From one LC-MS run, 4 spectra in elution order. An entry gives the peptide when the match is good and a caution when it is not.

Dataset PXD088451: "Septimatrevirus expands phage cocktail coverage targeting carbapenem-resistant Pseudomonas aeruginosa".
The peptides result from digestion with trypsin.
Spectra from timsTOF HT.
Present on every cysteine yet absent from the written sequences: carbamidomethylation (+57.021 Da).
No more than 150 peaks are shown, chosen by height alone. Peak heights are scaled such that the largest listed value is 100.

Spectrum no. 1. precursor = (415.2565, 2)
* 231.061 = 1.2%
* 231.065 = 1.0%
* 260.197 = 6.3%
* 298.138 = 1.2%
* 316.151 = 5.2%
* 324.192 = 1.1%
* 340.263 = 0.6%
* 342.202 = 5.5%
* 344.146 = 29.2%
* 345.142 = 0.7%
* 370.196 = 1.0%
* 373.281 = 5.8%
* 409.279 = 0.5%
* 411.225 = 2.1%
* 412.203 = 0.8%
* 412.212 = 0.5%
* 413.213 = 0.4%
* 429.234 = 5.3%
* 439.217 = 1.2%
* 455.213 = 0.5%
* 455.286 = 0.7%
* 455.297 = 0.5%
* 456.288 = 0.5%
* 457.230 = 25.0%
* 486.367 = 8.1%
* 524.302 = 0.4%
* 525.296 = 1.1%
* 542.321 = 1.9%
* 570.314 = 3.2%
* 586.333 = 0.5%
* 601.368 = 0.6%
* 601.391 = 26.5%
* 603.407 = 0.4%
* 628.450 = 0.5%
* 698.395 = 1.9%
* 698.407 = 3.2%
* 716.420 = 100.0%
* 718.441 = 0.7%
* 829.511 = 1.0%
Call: IDDLILK
Estimated confidence: 0.99
Modified residues: none | Elemental formula: C38H68N8O12 | Precursor mass error: +3.3 ppm | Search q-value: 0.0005
Labelled peaks:
- y6, 716.420
- b3, 344.146
- y5, 601.391
- b4, 457.230
- y4, 486.367
- y2, 260.197
- y3, 373.281
- internal DLI, 342.202
- a4, 429.234
- a3, 316.151
- y6-H2O, 698.407
- b5, 570.314
- a5, 542.321
- internal DD, 231.061
- b4-H2O, 439.217
- internal DLIL, 455.286
- internal LIL, 340.263

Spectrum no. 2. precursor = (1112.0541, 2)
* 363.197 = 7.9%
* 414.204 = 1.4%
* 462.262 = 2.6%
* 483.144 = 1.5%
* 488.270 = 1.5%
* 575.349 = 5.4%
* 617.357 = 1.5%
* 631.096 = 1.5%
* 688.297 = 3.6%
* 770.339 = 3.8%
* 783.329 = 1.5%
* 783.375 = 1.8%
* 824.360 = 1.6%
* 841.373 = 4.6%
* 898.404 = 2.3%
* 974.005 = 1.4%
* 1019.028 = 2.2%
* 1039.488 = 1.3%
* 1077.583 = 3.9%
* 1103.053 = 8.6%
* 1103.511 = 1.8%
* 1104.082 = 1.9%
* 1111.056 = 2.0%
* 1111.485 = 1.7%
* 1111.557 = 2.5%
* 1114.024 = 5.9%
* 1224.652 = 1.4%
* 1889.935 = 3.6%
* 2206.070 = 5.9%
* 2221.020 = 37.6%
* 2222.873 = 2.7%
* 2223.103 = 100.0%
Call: ADQVNNQAGTFSSAGSLLVTSR
Estimated confidence: 0.90
Modified residues: none | Elemental formula: C92H151N29O35 | Precursor mass error: +0.4 ppm | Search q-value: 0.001
Labelled peaks:
- precursor, 2223.103
- precursor-H2O++, 1103.053
- y3, 363.197
- y5, 575.349
- b8, 841.373
- y11, 1077.583
- b7, 770.339
- y4, 462.262
- b9, 898.404
- y20++, 1019.028
- b8-NH3, 824.360
- b4, 414.204
- y12, 1224.652

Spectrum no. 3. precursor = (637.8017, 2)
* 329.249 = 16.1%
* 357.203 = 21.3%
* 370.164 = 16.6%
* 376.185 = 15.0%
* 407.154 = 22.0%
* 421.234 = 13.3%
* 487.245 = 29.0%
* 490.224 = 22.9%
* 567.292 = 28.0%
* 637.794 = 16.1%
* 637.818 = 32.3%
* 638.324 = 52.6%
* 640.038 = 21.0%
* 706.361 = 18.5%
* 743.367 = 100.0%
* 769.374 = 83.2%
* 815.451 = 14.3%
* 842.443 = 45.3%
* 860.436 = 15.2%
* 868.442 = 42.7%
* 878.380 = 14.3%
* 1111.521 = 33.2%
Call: YDQVMAFSWK
Estimated confidence: 0.90
Modified residues: none | Elemental formula: C60H83N13O16S | Precursor mass error: +6.8 ppm | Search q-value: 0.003
Labelled peaks:
- y6, 769.374
- y7, 868.442
- y9, 1111.521
- y4, 567.292
- b3, 407.154
- precursor++, 637.794
- y6-H2O++, 376.185

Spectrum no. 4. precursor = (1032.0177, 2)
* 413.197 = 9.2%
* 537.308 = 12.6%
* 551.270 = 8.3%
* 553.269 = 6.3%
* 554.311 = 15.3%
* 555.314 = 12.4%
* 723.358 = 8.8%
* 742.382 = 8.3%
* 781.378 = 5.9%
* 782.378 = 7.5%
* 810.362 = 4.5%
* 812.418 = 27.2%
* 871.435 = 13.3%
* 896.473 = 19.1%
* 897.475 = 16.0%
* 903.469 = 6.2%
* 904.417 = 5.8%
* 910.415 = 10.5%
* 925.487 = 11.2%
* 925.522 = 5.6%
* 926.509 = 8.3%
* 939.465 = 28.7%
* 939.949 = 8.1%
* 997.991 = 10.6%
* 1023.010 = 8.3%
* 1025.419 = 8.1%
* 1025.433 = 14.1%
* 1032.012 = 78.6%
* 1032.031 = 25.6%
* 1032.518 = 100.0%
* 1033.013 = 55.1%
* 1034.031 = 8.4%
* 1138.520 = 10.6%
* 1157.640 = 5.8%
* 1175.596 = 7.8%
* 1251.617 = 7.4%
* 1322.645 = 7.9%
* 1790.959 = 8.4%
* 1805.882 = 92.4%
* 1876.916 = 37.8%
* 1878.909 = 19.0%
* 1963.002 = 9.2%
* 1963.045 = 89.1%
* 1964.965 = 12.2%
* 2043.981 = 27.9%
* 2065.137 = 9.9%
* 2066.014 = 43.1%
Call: SVAPSLDAALLDEMVASM[+15.9949]AR
Estimated confidence: 0.70
Other candidates: SVAPSLDAALLDEM[+15.9949]VASMAR (prob. 0.20)
Labelled peaks (top candidate):
- precursor++ M+1, 1032.518
- y17, 1805.882
- precursor++, 1032.012
- precursor++ M+2, 1033.013
- y18, 1876.916
- b9, 812.418
- y9, 1025.433
- b6-H2O, 537.308
- b10, 925.487
- y10, 1138.520
- y8, 910.415
- b8-H2O, 723.358
- y5, 551.270
- precursor-H2O++, 1023.010
- y12, 1322.645
- y11, 1251.617
- y7, 781.378